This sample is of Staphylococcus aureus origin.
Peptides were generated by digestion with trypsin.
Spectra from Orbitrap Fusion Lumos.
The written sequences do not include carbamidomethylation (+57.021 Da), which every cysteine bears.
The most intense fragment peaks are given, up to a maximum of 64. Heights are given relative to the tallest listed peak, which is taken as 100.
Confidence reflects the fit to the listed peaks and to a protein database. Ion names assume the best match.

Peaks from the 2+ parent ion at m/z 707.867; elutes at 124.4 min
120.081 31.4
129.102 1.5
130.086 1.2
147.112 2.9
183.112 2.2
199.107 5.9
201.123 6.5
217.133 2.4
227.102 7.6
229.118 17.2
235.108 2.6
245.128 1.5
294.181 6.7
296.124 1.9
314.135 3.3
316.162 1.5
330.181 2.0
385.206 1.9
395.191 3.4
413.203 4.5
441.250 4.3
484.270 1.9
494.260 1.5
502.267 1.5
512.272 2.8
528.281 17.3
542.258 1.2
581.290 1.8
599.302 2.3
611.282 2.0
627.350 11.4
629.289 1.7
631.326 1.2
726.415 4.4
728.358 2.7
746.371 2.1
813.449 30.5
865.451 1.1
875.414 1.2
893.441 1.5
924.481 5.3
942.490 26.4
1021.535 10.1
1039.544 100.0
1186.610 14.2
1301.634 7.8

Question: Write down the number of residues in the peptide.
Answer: Its length is 12 residues.

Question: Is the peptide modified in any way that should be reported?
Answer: No reportable modification.

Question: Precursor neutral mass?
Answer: 1413.719 Da, found by subtracting 1.00728 from the m/z and multiplying the difference by 2.

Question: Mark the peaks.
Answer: 147.112 -> y1, 294.181 -> y2, 441.250 -> y3, 528.281 -> y4, 627.350 -> y5, 726.415 -> y6, 813.449 -> y7, 942.490 -> y8, 1039.544 -> y9, 1186.610 -> y10, 1301.634 -> y11, 229.118 -> b2, 129.102 -> y1-H2O, 130.086 -> y1-NH3, 924.481 -> y8-H2O, 1021.535 -> y9-H2O, 201.123 -> a2, 199.107 -> internal PE-CO, 217.133 -> internal FP-CO, 227.102 -> internal PE, 235.108 -> internal SF, 245.128 -> internal FP, 296.124 -> internal PES-H2O, 314.135 -> internal PES, 413.203 -> internal PESV, 512.272 -> internal PESVV, 599.302 -> internal PESVVS, 120.081 -> imm. F

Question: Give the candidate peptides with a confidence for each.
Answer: LDFPESVVSFFK (prob. 99%)

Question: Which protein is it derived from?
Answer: Pyruvate carboxylase (pycA, A0A0H3JRU9), residues 906 to 917.